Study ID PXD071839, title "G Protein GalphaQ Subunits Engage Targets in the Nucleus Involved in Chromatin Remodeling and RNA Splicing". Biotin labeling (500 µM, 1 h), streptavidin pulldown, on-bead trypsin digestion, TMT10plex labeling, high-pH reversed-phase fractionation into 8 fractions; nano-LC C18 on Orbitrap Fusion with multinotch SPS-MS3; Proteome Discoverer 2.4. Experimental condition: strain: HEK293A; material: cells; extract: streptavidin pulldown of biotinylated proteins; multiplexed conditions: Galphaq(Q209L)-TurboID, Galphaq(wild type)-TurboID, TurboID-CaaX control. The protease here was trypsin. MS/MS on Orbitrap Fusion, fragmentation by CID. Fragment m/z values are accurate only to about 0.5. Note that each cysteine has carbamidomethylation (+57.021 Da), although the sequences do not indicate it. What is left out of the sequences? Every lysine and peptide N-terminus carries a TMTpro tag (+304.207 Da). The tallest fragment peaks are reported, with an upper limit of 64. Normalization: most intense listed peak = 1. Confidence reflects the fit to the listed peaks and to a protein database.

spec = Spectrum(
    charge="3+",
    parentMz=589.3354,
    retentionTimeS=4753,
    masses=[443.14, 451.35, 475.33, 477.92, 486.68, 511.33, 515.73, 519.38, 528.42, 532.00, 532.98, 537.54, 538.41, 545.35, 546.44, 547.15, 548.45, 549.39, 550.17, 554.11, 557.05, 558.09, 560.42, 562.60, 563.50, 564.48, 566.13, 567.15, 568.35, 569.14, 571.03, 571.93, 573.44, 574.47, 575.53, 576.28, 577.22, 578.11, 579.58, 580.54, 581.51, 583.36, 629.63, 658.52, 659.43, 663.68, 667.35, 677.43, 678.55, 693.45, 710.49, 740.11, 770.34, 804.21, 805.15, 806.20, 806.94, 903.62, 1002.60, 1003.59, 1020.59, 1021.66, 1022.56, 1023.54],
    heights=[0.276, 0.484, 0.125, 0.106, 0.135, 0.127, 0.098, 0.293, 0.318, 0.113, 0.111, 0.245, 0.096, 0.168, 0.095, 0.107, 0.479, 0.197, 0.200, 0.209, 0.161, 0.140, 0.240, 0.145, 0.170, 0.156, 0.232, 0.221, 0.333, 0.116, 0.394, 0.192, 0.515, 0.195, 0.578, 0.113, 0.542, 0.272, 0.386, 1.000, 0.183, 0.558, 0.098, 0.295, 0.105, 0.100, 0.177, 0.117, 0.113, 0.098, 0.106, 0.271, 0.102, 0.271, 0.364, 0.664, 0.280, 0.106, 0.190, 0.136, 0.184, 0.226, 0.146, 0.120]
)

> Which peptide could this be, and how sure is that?
EHSNLSTLEK [near certain]

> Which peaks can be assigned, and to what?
{"451.35": "y(1)", "528.42": "b(7)-18^2+", "537.54": "b(7)^2+", "580.54": "y(2)", "581.51": "y(2) 13C", "583.36": "precursor-18^3+", "658.52": "b(3) or b(9)^2+", "693.45": "y(3)"}

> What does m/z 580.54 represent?
Assignment for m/z 580.54: y(2), i.e. the last 2 residues (EK), charge 1+.

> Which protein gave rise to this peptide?
Excitatory amino acid transporter 3 (SLC1A1, P43005), residues 40 to 49.

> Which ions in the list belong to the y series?
y1, y2 and y3.